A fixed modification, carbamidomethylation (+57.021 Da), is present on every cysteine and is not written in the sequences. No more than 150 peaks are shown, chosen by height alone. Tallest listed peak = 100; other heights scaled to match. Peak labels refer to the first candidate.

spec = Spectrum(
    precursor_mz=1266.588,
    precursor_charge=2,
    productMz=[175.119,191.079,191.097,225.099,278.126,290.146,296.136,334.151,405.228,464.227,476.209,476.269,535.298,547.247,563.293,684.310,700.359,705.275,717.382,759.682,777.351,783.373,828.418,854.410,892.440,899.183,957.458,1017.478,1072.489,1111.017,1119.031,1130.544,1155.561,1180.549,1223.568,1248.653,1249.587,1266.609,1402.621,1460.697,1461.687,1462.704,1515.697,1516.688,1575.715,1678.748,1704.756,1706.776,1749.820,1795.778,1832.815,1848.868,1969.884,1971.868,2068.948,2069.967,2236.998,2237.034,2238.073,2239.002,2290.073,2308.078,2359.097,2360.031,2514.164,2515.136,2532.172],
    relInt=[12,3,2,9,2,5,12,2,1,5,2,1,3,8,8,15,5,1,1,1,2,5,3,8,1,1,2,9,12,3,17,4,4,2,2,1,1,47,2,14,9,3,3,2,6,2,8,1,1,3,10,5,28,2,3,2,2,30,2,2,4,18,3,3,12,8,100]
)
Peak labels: y1 +R at 175.119; y2 +D at 290.146; y4 +GE at 476.209; y5 +A at 547.247; y6 +H at 684.310; y7 +V at 783.373; y8 +A at 854.410; y9 +Y at 1017.478; y10 +L at 1130.544; y13 +GCL at 1460.697; y14 +D at 1575.715; y15 +E at 1704.756; y16 +Q at 1832.815; y17 +H at 1969.884; y18 +V at 2068.948; y20 +PA at 2237.034; y20++ at 1119.031; y21 +A at 2308.078; b2 +SH at 225.099; b3 +A at 296.136; b5 +PA at 464.227; b6 +V at 563.293; b7 +H at 700.359; b8 +Q at 828.418; b9 +E at 957.458; b10 +D at 1072.489; b13 +GCL at 1402.621; b14 +L at 1515.697; b15 +Y at 1678.748; b16 +A at 1749.820; b17 +V at 1848.868; y21-H2O at 2290.073; b3-H2O at 278.126; a6 at 535.298; parent at 2532.172; internal PAVH at 405.228; b14 isotope at 1516.688; y18 isotope at 2069.967
Peptide matches: {"SHAPAVHQEDGCLLYAVHAGEDR": "99%"}
Bond coverage: 17 of 22
From protein: Quinol monooxygenase YgiN (ygiN, A0ABY3YVE9)
Position in protein: 24-46
Stretches of unproven order: S1-H2, P4-A5, G11-L13, G20-E21

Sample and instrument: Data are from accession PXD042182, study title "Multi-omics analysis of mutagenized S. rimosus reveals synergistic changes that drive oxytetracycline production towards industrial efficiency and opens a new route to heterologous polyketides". The biological source of the sample is Streptomyces rimosus subsp. rimosus. Experimental condition: material: cells. The proteins were cleaved with trypsin. These spectra were measured on Q Exactive HF. Fragment peaks have been charge-reduced to 1+ wherever their charge could be determined.